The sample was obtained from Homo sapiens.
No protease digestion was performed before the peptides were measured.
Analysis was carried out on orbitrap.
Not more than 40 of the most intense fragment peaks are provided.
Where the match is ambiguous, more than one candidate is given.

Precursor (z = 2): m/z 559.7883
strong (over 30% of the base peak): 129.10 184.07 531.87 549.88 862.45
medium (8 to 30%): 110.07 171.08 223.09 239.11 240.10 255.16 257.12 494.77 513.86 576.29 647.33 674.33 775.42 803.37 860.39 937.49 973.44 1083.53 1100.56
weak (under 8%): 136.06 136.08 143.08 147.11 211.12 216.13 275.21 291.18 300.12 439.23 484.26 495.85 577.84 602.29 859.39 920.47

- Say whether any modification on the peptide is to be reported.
  Nope.

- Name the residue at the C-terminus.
  Y (tyrosine).

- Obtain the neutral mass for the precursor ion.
  In daltons, 1117.562, from (m/z − 1.00728) × 2.

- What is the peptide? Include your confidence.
  QQSKAHTRY - very strong

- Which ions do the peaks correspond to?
  imm H 110.07; imm Y 136.08; b2-H2O+ 239.11; b2-NH3+ 240.10; b2+ 257.12; y3+ 439.23; y4+ 576.29; y5+ 647.33; y6+ 775.42; y7+ 862.45; b8-NH3+ 920.47; b8+ 937.49

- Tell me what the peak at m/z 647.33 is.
  That peak, m/z 647.33, is y5+: the last 5 residues (AHTRY), charge 1+.